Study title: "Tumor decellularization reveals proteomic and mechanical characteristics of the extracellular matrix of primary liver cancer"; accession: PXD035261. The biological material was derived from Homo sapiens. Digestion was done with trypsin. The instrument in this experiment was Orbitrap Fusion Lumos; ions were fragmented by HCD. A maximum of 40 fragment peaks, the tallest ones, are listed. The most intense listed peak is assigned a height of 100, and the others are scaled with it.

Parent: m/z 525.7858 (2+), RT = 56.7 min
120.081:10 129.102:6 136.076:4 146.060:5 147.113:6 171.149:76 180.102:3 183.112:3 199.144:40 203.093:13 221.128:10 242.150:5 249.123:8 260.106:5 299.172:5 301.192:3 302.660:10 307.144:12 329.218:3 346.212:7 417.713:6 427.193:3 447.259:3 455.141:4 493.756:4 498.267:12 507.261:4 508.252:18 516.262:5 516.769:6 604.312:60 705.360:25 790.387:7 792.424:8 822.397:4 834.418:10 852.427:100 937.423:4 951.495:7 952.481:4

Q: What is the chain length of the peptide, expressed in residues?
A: Residues: 9.

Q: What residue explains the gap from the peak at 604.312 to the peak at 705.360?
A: The observed gap, 101.048, agrees with the residue mass of threonine (T), 101.048.

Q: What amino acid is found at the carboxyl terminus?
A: The residue is lysine (K).

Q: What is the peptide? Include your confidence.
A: VVFTPSIC(cam)K
Certainty: 99%

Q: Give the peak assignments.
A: 147.11 y1, 307.14 y2, 507.26 y4, 604.31 y5, 302.66 y5^2, 705.36 y6, 852.43 y7, 951.50 y8, 199.14 b2, 346.21 b3, 447.26 b4, 129.10 y1-H2O, 834.42 y7-H2O, 417.71 y7-H2O^2, 171.15 a2, 221.13 int(FT-CO), 249.12 int(FT), 120.08 Imm-F

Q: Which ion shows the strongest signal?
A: m/z 852.427 is labelled y7, which refers to the last 7 residues (FTPSICK), charge 1+.

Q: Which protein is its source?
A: Latent-transforming growth factor beta-binding protein 1 (LTBP1, Q14766), residues 354 to 362.

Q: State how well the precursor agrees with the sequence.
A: The error is -0.9 ppm relative to the theoretical m/z of 525.7863.

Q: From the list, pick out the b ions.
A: b2, b3 and b4.